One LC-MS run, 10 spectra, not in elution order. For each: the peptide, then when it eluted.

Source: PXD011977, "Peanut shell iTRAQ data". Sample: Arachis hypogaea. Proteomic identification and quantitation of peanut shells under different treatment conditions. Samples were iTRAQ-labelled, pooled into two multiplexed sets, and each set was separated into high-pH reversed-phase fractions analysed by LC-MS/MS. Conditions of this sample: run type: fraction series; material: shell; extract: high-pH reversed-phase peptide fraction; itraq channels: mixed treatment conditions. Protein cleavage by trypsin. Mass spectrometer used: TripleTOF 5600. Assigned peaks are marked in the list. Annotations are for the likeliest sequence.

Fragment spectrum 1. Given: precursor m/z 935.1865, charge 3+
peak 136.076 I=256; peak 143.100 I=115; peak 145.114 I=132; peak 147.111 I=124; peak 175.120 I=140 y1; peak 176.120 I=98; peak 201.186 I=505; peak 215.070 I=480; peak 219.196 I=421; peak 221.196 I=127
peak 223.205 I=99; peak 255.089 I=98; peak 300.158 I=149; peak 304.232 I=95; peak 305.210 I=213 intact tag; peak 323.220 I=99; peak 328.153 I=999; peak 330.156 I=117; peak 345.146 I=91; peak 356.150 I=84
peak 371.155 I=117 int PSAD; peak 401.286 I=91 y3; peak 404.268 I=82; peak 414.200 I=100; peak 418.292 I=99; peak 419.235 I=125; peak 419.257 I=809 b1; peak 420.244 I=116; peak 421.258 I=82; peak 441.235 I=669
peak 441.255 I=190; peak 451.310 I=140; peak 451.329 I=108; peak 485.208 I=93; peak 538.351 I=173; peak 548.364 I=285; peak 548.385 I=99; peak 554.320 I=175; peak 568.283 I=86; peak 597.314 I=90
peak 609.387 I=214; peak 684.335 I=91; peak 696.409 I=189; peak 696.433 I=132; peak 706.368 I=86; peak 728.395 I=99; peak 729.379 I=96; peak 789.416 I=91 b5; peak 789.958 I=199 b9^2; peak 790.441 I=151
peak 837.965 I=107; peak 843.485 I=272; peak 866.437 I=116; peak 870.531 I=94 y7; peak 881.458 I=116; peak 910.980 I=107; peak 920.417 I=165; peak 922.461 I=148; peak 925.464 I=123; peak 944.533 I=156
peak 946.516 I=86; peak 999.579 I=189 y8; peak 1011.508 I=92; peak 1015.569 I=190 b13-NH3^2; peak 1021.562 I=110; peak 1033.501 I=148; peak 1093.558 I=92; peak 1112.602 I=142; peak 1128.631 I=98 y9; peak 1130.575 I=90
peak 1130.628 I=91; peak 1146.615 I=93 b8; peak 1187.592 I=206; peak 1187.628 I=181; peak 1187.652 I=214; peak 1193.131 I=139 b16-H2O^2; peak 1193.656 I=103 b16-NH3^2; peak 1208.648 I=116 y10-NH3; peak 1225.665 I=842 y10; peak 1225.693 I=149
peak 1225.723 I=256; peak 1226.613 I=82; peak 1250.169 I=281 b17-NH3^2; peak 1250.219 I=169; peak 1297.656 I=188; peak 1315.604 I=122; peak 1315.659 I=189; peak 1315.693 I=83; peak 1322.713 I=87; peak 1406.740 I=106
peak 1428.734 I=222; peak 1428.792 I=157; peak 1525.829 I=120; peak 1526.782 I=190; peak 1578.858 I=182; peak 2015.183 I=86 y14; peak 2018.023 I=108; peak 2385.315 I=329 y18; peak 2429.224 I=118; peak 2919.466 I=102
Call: [iTRAQ8plex]-NPSADMLLK[iTRAQ8plex]PEELNLELIR (99%)
Recorded at 44.6 min

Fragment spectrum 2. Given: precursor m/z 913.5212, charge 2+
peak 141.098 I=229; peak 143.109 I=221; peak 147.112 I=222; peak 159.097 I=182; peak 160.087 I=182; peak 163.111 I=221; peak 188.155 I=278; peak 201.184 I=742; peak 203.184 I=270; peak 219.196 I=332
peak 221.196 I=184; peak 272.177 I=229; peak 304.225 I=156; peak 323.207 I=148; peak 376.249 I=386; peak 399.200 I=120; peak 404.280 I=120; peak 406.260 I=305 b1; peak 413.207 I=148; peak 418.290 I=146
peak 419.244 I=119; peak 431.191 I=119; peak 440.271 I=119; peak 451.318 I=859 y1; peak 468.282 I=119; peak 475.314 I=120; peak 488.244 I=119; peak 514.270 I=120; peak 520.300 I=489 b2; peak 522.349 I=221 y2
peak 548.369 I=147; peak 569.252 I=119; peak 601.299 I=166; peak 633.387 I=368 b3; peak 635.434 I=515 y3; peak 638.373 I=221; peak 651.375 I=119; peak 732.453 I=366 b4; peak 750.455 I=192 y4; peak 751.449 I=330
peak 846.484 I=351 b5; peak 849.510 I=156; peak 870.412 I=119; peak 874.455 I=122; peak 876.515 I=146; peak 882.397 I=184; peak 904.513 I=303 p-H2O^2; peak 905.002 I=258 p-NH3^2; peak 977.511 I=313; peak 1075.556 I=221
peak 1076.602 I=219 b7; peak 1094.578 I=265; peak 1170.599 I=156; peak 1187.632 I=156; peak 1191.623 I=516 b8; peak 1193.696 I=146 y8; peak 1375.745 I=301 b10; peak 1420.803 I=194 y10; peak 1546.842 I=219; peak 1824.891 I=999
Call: [iTRAQ8plex]-TNIVNMVDIAK[iTRAQ8plex] (99%)
Recorded at 31.5 min

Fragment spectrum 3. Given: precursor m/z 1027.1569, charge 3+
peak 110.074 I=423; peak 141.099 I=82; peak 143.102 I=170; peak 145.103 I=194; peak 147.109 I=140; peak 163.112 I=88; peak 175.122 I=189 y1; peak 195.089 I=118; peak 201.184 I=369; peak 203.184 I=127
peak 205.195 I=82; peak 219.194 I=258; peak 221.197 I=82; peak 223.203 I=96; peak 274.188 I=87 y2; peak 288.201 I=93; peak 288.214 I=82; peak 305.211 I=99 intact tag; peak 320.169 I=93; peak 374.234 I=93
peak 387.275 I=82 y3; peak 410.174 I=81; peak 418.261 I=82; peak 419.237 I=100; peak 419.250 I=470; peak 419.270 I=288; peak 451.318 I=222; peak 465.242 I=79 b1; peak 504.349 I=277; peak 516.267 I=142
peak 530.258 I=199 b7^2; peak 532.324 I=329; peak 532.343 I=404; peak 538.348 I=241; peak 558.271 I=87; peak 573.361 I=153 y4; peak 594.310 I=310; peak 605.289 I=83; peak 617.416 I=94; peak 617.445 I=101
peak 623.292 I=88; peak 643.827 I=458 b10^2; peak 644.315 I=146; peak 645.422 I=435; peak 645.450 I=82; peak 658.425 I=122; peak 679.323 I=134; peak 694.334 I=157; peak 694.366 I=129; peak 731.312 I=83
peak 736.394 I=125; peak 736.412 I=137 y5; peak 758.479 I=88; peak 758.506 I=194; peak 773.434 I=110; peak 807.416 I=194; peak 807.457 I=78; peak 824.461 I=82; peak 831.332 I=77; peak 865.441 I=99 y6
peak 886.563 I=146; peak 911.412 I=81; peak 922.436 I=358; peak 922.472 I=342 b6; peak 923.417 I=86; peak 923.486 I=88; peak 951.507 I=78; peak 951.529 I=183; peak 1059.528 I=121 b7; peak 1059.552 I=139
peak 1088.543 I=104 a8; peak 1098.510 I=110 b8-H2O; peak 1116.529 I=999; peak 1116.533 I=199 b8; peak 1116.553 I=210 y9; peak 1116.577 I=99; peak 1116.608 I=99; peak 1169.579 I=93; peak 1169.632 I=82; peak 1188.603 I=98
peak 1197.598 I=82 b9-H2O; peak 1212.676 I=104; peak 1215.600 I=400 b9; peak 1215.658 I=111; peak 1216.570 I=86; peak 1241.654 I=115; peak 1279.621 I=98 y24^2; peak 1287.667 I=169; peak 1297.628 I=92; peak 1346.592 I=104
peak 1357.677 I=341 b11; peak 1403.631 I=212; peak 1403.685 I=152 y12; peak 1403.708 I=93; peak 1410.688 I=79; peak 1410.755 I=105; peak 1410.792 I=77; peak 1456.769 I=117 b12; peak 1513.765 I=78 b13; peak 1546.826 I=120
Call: [iTRAQ8plex]-C[Carbamidomethyl]GTALDHGVAAVGYGTEGGHEYWIVR (98%)
Recorded at 27.2 min

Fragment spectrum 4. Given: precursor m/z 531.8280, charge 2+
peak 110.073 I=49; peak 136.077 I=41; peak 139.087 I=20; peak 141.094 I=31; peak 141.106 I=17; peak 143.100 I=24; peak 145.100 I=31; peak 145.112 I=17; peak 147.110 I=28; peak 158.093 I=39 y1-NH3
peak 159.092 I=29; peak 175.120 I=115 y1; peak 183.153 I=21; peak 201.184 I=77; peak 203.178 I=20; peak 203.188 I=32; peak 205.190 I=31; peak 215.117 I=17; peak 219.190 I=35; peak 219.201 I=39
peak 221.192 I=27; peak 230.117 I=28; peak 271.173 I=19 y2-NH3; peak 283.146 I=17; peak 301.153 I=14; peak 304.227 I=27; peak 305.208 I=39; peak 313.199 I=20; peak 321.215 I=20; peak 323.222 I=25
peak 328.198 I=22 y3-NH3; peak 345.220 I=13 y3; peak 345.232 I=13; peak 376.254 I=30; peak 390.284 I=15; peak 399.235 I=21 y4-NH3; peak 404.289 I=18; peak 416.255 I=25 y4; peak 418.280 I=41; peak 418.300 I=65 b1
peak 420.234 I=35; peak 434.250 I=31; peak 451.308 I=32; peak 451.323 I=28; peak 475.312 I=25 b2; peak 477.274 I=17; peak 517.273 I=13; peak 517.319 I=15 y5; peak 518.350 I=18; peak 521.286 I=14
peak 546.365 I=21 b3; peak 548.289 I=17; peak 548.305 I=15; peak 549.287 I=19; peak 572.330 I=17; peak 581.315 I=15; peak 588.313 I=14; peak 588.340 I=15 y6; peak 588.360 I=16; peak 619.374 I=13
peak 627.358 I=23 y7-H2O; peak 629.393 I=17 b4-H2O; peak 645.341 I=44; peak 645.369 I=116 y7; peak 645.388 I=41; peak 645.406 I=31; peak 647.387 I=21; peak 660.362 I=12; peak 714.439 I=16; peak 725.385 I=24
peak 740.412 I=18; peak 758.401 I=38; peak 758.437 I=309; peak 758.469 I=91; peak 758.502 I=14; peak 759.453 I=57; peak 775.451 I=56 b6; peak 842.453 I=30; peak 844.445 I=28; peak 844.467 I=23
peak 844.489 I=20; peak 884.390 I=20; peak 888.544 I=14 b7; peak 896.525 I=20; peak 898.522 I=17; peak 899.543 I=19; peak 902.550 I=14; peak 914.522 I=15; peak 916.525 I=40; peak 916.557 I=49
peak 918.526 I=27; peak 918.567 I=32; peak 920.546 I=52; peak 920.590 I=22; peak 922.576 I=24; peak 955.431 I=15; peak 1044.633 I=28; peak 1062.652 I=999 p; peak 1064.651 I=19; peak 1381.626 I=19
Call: [iTRAQ8plex]-LGATAGLR (99%)
Recorded at 13.0 min

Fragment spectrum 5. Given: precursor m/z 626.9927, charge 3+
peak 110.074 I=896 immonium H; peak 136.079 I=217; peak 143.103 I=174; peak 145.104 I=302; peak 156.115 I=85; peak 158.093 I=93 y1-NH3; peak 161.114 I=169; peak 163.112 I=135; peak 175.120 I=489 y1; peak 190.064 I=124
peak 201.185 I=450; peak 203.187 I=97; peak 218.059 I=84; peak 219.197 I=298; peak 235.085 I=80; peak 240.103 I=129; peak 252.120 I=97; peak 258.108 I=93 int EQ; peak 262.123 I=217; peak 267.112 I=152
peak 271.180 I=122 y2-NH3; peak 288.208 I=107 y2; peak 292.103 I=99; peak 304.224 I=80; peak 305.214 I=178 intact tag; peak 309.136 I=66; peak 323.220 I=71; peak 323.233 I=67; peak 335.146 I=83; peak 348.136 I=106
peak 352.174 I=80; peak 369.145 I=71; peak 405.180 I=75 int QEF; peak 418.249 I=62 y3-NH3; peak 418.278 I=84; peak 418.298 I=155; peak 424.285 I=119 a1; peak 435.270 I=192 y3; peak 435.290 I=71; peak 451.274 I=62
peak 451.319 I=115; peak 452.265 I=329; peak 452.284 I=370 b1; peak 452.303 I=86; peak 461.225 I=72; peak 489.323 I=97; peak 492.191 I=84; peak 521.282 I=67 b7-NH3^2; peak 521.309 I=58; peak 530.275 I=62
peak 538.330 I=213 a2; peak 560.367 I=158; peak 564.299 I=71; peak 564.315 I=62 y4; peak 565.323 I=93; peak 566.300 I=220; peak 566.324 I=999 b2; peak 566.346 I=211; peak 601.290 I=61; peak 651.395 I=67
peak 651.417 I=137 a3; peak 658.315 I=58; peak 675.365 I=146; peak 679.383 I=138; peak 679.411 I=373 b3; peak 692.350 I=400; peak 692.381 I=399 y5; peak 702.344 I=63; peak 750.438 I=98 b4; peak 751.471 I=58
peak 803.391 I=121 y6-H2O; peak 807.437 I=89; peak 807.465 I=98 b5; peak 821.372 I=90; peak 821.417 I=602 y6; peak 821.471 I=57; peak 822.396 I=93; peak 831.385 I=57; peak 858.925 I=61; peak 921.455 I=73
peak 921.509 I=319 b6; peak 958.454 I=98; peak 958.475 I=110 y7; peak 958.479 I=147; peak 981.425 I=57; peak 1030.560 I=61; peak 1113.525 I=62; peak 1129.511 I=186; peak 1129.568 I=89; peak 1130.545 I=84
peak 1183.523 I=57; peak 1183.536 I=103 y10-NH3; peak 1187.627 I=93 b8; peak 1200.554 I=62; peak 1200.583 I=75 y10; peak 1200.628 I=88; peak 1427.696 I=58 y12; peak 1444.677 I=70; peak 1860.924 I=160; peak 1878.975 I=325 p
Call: [iTRAQ8plex]-FNLAGNHEQEFLR (99%)
Recorded at 23.8 min

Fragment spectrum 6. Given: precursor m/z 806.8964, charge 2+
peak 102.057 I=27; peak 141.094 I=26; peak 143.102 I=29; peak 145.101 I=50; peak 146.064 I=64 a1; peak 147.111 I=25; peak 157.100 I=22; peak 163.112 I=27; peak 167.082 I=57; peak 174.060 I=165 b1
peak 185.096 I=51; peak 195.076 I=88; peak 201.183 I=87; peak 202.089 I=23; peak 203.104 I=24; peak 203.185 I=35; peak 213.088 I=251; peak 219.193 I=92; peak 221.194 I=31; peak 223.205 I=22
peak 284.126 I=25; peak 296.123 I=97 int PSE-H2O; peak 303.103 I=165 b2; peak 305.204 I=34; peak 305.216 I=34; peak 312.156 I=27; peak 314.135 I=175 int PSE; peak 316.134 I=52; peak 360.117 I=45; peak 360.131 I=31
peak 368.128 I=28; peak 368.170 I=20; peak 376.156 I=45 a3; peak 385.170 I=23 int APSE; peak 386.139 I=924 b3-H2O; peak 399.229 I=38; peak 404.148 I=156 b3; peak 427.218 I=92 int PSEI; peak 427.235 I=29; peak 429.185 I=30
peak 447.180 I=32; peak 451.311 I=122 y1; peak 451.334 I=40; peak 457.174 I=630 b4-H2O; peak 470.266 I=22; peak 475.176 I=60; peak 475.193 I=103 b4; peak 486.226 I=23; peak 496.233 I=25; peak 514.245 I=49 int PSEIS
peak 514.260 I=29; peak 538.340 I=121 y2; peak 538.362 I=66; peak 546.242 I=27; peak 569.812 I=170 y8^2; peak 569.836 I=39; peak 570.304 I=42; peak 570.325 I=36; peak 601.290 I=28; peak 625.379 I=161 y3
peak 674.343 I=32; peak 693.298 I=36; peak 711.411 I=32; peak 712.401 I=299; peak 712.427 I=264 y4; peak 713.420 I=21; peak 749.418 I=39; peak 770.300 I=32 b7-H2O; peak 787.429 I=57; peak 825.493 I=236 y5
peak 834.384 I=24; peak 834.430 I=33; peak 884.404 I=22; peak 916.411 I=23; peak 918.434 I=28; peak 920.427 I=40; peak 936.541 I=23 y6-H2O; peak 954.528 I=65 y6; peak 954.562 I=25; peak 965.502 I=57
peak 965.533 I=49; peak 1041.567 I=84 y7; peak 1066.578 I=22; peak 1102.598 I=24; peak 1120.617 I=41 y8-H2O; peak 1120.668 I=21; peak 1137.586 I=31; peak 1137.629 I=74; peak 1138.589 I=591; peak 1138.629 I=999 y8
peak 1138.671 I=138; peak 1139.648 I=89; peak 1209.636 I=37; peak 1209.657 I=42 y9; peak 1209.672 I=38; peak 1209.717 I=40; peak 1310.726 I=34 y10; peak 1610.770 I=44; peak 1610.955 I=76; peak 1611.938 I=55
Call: [Acetyl]-METAPSEISSSK[iTRAQ8plex] (99%)
Recorded at 16.1 min

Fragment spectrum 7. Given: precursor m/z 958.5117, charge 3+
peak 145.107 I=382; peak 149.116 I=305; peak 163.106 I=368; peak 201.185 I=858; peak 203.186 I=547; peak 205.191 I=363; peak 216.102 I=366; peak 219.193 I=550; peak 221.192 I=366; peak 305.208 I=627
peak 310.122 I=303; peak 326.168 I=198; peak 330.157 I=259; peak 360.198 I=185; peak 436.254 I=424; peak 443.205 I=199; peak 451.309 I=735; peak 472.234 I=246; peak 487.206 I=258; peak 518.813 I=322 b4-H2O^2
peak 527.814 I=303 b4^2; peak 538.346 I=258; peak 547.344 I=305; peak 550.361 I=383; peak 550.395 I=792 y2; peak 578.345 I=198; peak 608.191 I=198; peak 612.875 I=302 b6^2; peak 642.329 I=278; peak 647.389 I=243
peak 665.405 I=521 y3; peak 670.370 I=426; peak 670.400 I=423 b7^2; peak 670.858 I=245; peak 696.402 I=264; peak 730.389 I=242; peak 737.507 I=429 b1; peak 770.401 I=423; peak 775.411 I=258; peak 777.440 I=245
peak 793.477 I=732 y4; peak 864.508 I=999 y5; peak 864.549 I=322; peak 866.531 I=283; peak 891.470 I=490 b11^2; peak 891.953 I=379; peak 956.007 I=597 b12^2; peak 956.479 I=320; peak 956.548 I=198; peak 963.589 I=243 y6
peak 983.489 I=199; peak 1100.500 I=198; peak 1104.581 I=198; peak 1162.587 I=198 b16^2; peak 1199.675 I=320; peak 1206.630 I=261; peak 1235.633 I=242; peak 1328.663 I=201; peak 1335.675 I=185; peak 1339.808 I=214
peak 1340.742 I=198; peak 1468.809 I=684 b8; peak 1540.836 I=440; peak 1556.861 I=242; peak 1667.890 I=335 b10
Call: [iTRAQ8plex]-K[iTRAQ8plex]ETSVADEAQNEVAQDVK[iTRAQ8plex] (99%)
Recorded at 19.0 min

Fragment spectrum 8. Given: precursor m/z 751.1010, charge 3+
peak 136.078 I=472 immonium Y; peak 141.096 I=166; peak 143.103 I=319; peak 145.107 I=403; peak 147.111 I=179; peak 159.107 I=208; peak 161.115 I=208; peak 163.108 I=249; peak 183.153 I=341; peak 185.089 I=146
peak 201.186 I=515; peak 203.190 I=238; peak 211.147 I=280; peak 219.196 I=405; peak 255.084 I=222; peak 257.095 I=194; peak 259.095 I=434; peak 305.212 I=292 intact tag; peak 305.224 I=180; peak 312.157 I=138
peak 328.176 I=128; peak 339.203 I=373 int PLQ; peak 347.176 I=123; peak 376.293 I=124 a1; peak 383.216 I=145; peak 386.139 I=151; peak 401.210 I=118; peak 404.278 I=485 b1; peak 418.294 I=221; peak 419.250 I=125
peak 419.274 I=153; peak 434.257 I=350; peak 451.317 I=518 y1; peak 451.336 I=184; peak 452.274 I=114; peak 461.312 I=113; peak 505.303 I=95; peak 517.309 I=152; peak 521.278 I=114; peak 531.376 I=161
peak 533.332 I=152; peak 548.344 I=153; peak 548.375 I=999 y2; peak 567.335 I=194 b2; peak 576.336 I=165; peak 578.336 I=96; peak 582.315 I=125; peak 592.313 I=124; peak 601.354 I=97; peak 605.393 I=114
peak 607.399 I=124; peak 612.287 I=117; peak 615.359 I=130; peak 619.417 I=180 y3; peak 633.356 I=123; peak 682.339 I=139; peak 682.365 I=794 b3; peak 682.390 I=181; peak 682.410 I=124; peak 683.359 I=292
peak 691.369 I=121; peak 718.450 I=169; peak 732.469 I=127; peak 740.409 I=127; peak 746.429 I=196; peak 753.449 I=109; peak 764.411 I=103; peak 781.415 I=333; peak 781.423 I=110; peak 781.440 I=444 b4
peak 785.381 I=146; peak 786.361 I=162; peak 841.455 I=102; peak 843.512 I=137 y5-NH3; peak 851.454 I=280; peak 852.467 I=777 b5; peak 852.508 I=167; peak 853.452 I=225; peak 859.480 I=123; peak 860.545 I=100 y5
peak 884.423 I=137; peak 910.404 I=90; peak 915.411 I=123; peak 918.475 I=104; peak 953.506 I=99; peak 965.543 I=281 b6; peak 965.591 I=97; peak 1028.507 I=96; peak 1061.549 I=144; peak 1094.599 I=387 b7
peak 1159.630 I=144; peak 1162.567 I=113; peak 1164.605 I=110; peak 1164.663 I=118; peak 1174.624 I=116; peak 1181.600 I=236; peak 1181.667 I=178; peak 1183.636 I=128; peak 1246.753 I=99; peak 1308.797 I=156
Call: [iTRAQ8plex]-VYDVAIESPLQLAPK[iTRAQ8plex] (99%)
Recorded at 41.2 min

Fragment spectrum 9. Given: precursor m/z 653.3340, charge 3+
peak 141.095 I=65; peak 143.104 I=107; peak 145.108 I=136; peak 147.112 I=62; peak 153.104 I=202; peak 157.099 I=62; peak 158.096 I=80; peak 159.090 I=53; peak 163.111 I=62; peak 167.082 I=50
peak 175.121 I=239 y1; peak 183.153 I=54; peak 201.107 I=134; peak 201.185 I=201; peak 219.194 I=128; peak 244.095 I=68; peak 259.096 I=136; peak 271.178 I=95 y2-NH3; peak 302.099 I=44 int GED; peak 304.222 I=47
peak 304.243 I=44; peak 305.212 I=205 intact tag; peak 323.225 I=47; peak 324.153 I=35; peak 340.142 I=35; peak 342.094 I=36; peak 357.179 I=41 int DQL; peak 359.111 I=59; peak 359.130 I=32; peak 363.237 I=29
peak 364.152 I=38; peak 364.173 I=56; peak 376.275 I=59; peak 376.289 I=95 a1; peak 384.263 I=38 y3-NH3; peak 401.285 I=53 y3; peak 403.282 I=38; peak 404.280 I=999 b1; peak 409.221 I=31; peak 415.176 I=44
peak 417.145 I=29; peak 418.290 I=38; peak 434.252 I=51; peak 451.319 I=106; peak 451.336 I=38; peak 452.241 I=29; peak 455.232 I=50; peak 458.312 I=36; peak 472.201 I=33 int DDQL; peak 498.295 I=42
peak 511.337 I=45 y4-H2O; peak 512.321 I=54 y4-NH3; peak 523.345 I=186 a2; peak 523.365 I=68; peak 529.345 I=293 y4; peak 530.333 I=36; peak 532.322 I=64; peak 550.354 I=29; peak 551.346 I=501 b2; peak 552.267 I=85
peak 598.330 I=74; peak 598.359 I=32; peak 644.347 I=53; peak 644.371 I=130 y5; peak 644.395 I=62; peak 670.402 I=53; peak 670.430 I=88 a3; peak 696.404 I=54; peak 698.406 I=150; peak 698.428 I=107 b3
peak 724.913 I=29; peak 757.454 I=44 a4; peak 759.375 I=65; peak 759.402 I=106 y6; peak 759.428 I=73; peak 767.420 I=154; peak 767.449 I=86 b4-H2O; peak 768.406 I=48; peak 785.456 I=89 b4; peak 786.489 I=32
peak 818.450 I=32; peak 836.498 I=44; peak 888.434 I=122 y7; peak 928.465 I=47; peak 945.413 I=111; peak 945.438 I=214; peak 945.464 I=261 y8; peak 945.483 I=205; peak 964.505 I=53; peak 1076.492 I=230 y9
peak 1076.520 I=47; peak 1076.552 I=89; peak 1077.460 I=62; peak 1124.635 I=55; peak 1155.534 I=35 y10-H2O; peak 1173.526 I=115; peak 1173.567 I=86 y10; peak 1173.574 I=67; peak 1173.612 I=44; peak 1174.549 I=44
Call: [iTRAQ8plex]-VFFSPMGEDDQLLR (99%)
Recorded at 44.0 min

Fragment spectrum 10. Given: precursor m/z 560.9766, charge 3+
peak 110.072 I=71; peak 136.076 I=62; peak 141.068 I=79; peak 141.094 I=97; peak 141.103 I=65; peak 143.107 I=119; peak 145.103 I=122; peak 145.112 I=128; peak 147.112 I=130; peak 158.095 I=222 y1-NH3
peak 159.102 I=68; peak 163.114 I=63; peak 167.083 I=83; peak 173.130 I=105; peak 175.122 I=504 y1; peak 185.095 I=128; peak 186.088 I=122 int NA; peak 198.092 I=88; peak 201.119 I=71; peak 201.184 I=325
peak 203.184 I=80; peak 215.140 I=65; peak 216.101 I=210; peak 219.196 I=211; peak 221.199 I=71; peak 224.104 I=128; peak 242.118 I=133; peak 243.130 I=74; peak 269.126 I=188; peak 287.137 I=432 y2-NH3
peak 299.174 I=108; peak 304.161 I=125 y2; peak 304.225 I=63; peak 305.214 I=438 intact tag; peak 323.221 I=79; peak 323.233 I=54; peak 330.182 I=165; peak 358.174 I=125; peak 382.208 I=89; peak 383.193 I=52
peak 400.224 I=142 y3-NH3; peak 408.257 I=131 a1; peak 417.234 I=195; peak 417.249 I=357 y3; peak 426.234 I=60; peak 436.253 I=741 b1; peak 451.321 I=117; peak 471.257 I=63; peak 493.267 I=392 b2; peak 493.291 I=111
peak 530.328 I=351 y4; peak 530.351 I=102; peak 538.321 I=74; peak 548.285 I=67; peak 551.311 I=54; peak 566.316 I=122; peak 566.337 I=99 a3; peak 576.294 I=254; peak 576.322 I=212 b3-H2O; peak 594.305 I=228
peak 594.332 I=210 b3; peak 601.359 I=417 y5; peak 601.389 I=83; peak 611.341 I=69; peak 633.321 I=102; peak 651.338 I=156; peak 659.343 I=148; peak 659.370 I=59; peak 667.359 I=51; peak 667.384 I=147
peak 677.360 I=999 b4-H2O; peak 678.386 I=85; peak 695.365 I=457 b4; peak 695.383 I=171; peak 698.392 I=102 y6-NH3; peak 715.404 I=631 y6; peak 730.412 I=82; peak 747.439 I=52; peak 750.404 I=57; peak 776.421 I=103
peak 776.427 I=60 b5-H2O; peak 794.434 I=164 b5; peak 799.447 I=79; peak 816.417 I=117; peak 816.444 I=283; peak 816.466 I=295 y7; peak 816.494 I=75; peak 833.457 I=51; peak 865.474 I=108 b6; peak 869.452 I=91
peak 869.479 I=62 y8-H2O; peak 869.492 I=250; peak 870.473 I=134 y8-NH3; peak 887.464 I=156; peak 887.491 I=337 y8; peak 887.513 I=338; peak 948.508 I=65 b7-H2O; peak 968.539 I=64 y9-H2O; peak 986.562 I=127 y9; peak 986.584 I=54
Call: [iTRAQ8plex]-MGTTVATNALLER (99%)
Recorded at 23.8 min